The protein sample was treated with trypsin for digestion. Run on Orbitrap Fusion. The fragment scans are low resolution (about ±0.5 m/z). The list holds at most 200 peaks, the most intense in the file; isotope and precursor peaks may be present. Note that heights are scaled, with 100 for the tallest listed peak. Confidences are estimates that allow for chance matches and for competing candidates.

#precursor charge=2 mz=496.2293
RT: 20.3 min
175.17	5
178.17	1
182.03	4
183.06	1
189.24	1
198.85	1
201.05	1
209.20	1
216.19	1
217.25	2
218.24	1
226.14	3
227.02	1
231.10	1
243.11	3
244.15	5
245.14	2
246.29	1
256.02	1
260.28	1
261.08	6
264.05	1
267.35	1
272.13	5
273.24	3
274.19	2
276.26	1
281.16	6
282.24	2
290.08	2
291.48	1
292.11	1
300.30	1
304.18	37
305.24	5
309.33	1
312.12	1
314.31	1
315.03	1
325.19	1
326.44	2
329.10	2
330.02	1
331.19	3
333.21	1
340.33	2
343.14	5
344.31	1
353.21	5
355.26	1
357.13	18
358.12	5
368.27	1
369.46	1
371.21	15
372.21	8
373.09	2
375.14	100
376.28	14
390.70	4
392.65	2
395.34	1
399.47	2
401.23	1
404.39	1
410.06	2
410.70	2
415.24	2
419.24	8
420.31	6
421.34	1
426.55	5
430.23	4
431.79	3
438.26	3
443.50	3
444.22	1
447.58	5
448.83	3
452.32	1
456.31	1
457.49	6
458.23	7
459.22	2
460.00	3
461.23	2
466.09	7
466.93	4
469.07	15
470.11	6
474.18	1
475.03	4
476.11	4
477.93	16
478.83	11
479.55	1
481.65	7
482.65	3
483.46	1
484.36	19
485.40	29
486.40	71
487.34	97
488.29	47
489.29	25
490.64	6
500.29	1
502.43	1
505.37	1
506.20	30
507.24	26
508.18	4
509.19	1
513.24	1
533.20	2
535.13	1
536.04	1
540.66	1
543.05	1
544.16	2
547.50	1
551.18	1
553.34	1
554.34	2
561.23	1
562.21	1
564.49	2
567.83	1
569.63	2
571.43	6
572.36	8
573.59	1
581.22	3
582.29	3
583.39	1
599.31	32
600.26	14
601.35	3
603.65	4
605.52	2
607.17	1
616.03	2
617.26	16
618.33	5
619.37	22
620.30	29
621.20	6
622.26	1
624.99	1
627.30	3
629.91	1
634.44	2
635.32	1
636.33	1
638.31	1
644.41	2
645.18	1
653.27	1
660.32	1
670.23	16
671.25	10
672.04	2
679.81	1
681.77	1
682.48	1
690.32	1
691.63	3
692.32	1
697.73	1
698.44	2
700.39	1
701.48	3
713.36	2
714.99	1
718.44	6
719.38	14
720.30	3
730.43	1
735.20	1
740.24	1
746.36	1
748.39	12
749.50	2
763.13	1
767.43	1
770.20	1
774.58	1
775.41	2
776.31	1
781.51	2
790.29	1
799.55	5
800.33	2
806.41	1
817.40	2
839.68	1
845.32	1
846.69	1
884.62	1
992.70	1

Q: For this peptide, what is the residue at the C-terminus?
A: That is arginine (R).

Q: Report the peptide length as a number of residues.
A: Length: 8 residues.

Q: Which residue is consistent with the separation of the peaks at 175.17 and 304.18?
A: The distance between the peaks is 129.01, which fits the residue mass of glutamate (E), 129.04.

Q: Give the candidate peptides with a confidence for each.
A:
1) ENMELAER	very strong

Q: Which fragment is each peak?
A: 175.17: y1, 304.18: y2, 488.29: y4, 748.39: y6, 244.15: b2, 226.14: b2-H2O, 357.13: b3-H2O, 670.23: b6-H2O, 375.14: b3 or y3, 599.31: b5-H2O or y5-H2O, 617.26: b5 or y5, 487.34: precursor-H2O^2, 749.50: y6 M+1